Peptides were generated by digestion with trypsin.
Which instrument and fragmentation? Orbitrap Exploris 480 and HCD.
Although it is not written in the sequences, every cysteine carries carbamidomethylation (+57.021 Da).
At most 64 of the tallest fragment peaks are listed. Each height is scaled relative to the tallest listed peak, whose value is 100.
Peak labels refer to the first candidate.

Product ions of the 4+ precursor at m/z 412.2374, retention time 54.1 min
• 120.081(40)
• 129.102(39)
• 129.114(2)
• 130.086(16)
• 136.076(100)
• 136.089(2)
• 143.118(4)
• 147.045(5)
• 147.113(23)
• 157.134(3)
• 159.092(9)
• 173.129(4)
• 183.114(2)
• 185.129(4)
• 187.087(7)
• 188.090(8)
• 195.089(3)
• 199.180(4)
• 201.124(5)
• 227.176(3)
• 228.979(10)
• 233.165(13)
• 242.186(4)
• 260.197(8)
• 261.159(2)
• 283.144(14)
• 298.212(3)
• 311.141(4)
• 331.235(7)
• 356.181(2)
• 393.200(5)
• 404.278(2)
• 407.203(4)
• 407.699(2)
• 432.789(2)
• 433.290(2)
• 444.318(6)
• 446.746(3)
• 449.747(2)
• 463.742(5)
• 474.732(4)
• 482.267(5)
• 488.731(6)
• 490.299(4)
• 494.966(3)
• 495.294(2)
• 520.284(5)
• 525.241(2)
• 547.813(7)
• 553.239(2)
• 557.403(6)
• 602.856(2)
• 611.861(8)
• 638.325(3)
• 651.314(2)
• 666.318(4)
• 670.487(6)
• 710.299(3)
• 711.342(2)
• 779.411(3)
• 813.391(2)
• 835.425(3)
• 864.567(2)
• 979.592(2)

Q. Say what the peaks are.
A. 147.113 y1+ +K | 260.197 y2+ +I | 331.235 y3+ +A | 444.318 y4+ +L | 557.403 y5+ +L | 670.487 y6+ +L | 404.278 y7++ +H | 864.567 y8+ +G | 432.789 y8++ | 979.592 y9+ +N[Deamidated] | 490.299 y9++ | 547.813 y10++ +D | 611.861 y11++ +K | 494.966 y13+++ +FL | 311.141 b2+ +YF | 488.731 b8++ | 129.102 y1-H2O+ | 130.086 y1-NH3+ | 242.186 y2-H2O+ | 602.856 y11-H2O++ | 283.144 a2+ | 157.134 internal LA-CO | 185.129 internal LA | 195.089 internal GH | 199.180 internal LL-CO | 227.176 internal LL | 233.165 internal FL-CO | 261.159 internal FL | 298.212 internal LLA | 120.081 imm(F) | 136.076 imm(Y) | 433.290 y8++ isotope

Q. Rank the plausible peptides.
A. YFLKDN[Deamidated]GHLLLAIK
Confidence: very high
Other candidates: nothing close